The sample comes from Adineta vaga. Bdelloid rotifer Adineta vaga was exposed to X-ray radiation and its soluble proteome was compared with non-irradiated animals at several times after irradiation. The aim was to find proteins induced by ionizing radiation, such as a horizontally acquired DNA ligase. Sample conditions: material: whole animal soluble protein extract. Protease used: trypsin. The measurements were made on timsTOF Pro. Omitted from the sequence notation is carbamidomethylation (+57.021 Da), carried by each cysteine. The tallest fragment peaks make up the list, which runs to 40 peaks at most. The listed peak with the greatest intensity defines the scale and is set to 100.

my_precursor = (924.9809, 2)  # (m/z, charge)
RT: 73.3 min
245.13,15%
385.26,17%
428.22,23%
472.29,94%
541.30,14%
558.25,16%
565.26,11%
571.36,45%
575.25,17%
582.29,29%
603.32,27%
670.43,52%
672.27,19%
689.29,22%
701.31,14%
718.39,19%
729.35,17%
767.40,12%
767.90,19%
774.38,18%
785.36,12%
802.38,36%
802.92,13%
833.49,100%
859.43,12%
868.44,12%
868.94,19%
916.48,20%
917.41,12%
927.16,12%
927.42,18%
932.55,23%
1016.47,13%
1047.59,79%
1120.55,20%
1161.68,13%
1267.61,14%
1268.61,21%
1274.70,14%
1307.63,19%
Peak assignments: 385.26: y3+ +PIR, 472.29: y4+ +S, 571.36: y5+ +V, 670.43: y6+ +V, 833.49: y7+ +Y, 932.55: y8+ +V, 1047.59: y9+ +D, 1274.70: y11+ +NI, 767.40: y14++ +SGD, 802.92: y15++ +A, 868.44: y16++ +M, 245.13: b2+ +LM, 575.25: b6+, 689.29: b7+ +N, 802.38: b8+ +I, 917.41: b9+ +D, 1016.47: b10+ +V, 859.43: y16-H2O++, 672.27: b7-NH3+, 785.36: b8-NH3+, 916.48: parent-NH3++, 767.90: y14++ iso1, 868.94: y16++ iso1
Peptide matches:
* LMASGDNIDVYVVSPIR, 0.99
PTMs: none
Chemical formula: C81H133N21O26S
Theoretical neutral mass: 1847.9451 Da
Error: +1.1 ppm
Bond coverage: 12 of 16
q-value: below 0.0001
Stretches of unproven order: S4-D6, P15-R17
Apparently also in the isolation window: AQDPAVFSWEAQQIMK (2+), giving 582.29: b6+, 718.39: y6+, 1120.55: y9+, 1267.61: y10+